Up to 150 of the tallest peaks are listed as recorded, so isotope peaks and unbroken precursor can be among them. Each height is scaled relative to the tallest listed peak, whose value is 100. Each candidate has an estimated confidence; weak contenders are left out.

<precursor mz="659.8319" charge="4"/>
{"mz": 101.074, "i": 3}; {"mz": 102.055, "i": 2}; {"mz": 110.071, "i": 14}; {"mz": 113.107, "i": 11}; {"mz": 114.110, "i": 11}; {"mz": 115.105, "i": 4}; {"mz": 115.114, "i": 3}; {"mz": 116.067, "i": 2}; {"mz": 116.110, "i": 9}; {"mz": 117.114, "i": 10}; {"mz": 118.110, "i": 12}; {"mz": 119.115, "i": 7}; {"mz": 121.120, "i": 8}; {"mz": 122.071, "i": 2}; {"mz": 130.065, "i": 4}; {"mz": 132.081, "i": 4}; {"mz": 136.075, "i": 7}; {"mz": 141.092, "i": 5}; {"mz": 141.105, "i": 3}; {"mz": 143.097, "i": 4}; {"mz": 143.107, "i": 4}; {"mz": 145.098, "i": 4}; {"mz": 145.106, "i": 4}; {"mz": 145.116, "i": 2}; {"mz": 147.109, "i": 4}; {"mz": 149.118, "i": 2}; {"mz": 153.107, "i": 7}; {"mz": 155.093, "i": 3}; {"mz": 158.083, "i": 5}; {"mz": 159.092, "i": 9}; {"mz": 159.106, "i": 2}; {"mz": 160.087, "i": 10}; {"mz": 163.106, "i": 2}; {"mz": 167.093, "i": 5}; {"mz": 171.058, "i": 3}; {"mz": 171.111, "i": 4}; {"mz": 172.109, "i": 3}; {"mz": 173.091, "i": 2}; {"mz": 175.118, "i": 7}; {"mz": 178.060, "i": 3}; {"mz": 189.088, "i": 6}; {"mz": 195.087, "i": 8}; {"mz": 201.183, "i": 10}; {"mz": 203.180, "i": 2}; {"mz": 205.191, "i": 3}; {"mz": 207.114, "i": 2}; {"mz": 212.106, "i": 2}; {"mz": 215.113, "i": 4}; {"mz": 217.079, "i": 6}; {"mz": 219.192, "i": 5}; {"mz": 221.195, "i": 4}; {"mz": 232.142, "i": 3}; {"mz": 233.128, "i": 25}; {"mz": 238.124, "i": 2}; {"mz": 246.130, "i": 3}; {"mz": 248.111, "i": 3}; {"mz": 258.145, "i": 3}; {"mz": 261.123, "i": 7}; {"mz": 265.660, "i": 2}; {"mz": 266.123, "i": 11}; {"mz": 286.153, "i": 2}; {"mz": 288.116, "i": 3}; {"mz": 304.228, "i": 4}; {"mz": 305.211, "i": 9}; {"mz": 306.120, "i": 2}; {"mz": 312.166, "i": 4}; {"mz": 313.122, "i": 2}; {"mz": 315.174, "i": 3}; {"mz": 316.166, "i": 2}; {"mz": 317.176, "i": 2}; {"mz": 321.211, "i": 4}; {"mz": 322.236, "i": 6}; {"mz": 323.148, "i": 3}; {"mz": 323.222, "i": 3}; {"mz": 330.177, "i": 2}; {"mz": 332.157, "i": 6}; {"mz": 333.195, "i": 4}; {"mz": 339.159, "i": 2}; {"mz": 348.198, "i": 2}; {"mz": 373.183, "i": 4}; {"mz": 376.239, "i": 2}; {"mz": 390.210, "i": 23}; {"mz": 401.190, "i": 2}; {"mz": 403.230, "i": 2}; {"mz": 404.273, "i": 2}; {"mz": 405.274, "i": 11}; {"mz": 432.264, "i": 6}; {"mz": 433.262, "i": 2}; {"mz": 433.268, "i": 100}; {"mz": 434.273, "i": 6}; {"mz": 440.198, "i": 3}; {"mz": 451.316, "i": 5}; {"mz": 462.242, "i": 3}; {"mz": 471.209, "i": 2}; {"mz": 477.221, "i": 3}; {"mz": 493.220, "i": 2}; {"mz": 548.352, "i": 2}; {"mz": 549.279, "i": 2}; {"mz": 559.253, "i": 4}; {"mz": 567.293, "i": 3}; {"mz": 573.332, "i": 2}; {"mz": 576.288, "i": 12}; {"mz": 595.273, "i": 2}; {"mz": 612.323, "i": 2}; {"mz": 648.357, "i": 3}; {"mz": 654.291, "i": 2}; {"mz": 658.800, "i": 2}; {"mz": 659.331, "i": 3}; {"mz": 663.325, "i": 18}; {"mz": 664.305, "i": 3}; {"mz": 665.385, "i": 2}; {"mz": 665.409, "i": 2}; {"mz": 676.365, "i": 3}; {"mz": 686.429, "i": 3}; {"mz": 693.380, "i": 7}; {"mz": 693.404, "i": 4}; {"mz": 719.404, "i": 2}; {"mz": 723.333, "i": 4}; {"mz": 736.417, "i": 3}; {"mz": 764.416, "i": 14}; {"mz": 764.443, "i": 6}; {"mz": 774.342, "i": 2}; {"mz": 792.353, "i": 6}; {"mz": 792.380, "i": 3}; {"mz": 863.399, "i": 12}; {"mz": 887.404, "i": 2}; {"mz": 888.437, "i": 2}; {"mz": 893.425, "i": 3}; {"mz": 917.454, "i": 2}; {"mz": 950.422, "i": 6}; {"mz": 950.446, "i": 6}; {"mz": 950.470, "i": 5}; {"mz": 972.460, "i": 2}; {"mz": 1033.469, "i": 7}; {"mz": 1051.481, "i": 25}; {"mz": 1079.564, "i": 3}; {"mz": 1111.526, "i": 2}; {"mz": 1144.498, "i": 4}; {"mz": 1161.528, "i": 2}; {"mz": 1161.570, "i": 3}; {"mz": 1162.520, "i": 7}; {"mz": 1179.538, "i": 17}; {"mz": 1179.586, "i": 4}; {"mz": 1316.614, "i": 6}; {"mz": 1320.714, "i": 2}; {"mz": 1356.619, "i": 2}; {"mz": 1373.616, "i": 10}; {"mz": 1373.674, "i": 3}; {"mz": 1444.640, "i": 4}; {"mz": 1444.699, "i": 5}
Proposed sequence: (+304.21)-QPYAVSELAGHQTSAESWGTGR
Chance of being right: 99%
Mods: an iTRAQ 8-plex tag on the N-terminus
Molecular formula: C107[13C]7H174N33[15N]O38
Theoretical neutral mass: 2635.2933 Da
Matched intensity: 64%
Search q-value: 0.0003
From protein: Large ribosomal subunit protein uL4 (Rpl4, Q9D8E6)
Position in protein: 50-71
Taxon: Mus musculus
Neutral mass: 2635.298 Da
Interpreted peaks: Imm-E (102.055); Imm-H (110.071); reporter (113.107); reporter (114.110); reporter (115.105); reporter (115.114); reporter (116.110); reporter (117.114); reporter (118.110); reporter (119.115); reporter (121.120); Imm-Y (136.075); Imm-W (159.092); int. GH-CO (167.093); int. AV (171.111); y(1) (175.118); int. TS (189.088); int. GH (195.087); y(2)-NH3 (215.113); int. SE (217.079); y(2) (232.142); int. PY-CO (233.128); int. AVS (258.145); int. PY (261.123); int. HQ (266.123); int. SAE (288.116); tag ion (305.211); y(3)-H2O (315.174); y(3)-NH3 (316.166); int. GHQ (323.148); y(4)-NH3 (373.183); y(4) (390.210); a(1) (405.274); b(1) (433.268); b(1) isotope (434.273); y(5)-NH3 (559.253); y(5) (576.288); y(6) (663.325); a(3) (665.385); b(3)-NH3 (676.365); b(3) (693.380); b(4) (764.416); y(7)-H2O (774.342); y(7) (792.353); y(8) (863.399); y(17)++ (887.404); y(9) (950.422); y(19)++ (972.460); y(10)-H2O (1033.469); y(10) (1051.481); b(7) (1079.564); y(11)-H2O (1161.528); y(11)-NH3 (1162.520); y(11) (1179.538); y(12) (1316.614); b(10) (1320.714); y(13) (1373.616); y(14) (1444.640)

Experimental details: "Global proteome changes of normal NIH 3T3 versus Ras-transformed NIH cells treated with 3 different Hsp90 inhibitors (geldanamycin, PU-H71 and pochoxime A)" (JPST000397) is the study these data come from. Origin (species): Mus musculus. An isogenic pair of normal and Ras-transformed NIH-3T3 mouse fibroblasts was used to test how three chemically different Hsp90 inhibitors (geldanamycin, PU-H71, pochoxime A) change the proteome, and whether transformed cells are more sensitive. Cells were treated at IC25 doses or with DMSO for 24 h, and the eight conditions were multiplexed with iTRAQ 8-plex in three biological experiments, each fractionated before LC-MS/MS. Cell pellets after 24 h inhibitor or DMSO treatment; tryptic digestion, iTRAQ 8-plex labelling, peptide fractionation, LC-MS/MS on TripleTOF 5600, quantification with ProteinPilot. Sample details: material: cultured fibroblast cells; time: 24 h treatment; medium: DMEM with 10% fetal bovine serum; mixed in run: normal NIH-3T3 and Ras-transformed NIH-3T3 cells treated with vehicle (DMSO), geldanamycin, PU-H71 or pochoxime A. Proteolytic enzyme: trypsin. Instrument | TripleTOF 5600.